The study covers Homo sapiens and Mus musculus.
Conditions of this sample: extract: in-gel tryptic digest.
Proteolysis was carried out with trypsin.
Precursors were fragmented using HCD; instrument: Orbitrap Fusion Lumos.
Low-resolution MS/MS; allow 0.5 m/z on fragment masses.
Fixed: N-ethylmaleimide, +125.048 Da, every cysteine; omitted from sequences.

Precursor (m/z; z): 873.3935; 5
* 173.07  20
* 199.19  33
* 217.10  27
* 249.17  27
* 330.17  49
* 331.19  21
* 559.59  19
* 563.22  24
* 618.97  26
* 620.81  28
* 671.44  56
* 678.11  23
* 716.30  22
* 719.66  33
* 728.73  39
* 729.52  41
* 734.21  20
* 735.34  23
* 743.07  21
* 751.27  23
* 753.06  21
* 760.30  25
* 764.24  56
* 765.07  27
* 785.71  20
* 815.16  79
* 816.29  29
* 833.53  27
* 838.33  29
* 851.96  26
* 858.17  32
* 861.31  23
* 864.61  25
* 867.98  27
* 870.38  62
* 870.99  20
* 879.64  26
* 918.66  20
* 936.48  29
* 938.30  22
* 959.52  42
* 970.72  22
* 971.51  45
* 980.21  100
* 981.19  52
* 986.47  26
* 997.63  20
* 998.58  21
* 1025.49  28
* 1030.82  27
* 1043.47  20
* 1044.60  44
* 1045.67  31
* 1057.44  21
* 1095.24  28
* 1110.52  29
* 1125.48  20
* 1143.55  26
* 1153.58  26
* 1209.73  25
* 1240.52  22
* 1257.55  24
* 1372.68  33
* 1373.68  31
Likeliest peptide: (+42.01)-SSISSVLKDPDSNPYSLLDNTESDQTADTDASESHHSTNR [very likely, 85%]
Modifications: acetylation on the N-terminus
Chemical formula: C177H276N52O77
Calculated monoisotopic mass: 4361.9280 Da
Precursor error: +0.7 ppm
Matched intensity: 44%
Backbone bonds with an ion: 19 of 39
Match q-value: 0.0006
Interpreted peaks: {"b2": 217.10, "b3": 330.17, "y10²⁺": 563.22, "y11²⁺ or b12-H2O²⁺": 620.81, "y12²⁺": 671.44, "b7": 716.30, "y13²⁺": 728.73, "b14²⁺": 735.34, "y6": 751.27, "y14²⁺": 764.24, "y15²⁺": 815.16, "y7": 838.33, "y17²⁺": 936.48, "b9": 959.52, "y18²⁺": 980.21, "y19²⁺": 1044.60, "y20²⁺": 1095.24, "y10": 1125.48, "b11-H2O": 1153.58, "y22²⁺": 1209.73, "y11": 1240.52, "b13": 1372.68, "b13 M+1": 1373.68}